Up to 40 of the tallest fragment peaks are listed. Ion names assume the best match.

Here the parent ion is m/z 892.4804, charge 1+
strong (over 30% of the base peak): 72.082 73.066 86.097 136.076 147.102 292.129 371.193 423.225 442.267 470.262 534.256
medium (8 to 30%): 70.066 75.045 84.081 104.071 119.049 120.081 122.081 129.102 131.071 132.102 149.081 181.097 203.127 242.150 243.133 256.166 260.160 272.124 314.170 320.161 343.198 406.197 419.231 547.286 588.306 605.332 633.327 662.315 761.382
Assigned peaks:
132.102: y1
260.160: y2
423.225: y3
314.170: b3
371.193: b4
470.262: b5
633.327: b6
761.382: b7
242.150: y2-H2O
343.198: a4
442.267: a5
605.332: a6
256.166: VGV internal
272.124: DVG internal
320.161: GVY internal
419.231: VGVY internal
72.082: V immonium
86.097: L/I immonium
136.076: Y immonium
Best match: VDVGVYQL
Estimated probability: 99%
Not ruled out: none in contention
PTMs: none
Molecular formula: C41H65N9O13
Cleavages seen: 5 of 7
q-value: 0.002
Protein match: Charged multivesicular body protein 7 (CHMP7, Q8WUX9)
Position in protein: 237-244
Species: Homo sapiens
Measured neutral mass: 891.473 Da

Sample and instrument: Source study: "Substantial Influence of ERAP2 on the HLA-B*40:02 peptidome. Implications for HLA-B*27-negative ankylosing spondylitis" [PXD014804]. The sample comes from Homo sapiens. The sample: strain: HMy2.C1R transfected with HLA-B*40:02; material: B lymphoblastoid cells; extract: HLA class I-bound peptides (W6/32 immunoaffinity, acid elution). Was there a digestion step? No, the peptides were measured without protease treatment. The mass spectrometer used was Q Exactive, with HCD as the fragmentation method.